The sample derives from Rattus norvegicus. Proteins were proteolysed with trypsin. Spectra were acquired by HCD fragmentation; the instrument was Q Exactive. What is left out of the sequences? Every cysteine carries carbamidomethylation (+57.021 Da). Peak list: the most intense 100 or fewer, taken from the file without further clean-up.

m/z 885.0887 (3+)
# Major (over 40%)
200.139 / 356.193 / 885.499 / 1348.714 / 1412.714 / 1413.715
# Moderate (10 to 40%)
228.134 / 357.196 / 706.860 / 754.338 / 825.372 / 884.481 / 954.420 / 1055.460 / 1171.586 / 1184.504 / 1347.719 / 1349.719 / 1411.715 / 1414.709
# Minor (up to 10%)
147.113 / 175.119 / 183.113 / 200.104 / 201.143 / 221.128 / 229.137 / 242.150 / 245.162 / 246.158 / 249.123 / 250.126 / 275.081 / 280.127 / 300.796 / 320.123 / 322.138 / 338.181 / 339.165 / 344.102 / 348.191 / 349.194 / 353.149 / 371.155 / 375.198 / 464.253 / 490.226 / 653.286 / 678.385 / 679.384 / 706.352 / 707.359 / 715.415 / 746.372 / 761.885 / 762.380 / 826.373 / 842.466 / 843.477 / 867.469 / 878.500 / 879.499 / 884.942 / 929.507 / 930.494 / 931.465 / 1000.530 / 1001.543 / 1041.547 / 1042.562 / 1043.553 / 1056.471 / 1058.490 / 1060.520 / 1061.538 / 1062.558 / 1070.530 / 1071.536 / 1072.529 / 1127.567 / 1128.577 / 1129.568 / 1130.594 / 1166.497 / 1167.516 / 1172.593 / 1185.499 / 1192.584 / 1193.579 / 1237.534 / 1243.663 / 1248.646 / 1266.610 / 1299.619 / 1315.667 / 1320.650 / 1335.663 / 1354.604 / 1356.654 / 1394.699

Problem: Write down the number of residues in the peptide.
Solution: The peptide is 24 residues long.

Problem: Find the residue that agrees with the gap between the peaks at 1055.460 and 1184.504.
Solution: gap=129.044; residue=glutamate (E); residue mass=129.043

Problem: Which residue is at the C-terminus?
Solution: The residue is arginine (R).

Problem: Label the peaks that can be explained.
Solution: y1 175.119; b2 200.104; y2 246.158; int GTY 322.138; y3 375.198; y4 490.226; y5 653.286; y6 754.338; y7 825.372; y7 isotope 826.373; y8 954.420; y9 1055.460; y9 isotope 1056.471; b10 1058.490; y10-H2O 1166.497; b11 1171.586; b11 isotope 1172.593; y10 1184.504; y10 isotope 1185.499; b12 1299.619; y12 1354.604; b13 1356.654

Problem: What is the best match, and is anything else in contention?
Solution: AQTELGHGTYLQGLETEATYDEAR (prob. 99%)

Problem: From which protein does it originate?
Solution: Peroxisomal acyl-coenzyme A oxidase 2 (Acox2, P97562), residues 152 to 175.